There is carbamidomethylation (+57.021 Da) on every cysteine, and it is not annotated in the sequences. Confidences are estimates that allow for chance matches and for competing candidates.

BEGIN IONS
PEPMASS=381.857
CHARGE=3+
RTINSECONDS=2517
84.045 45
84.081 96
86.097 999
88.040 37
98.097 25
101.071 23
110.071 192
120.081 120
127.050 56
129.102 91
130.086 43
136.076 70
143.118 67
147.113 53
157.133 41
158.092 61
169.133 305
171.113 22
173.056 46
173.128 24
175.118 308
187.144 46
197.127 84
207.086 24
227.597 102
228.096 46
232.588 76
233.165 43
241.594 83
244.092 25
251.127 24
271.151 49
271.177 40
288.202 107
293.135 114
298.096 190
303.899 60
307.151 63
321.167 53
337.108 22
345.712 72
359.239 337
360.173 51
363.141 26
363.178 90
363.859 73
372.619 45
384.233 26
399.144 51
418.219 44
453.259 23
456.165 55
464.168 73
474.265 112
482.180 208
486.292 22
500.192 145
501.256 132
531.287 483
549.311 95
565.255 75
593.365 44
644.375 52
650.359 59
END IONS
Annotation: 86.097 imm(L/I), 88.040 imm(D), 110.071 imm(H), 143.118 internal LG-CO, 158.092 y1-NH3, 171.113 internal LG, 173.056 internal GD, 175.118 y1, 241.594 b4-H2O^2+, 244.092 internal GDA, 271.177 y2-NH3, 288.202 y2, 298.096 b2, 359.239 y3, 399.144 b3, 474.265 y4, 482.180 b4-H2O, 500.192 b4, 531.287 y5, 644.375 y6
Best match: HCTTLGDALR
Conf.: 0.99
Formula: C46H78N16O16S
Calculated mass: 1142.5502 Da
Share of listed intensity explained: 56%
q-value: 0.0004
Protein: Phospholipid-transporting ATPase IA (Atp8a1, P70704)
Protein's organism: Mus musculus
Measured neutral mass: 1142.549 Da
Order taken from the database: H1-C2

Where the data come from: Material from Mus musculus was analysed. Digestion was done with trypsin. MS/MS on Q Exactive, fragmentation by HCD.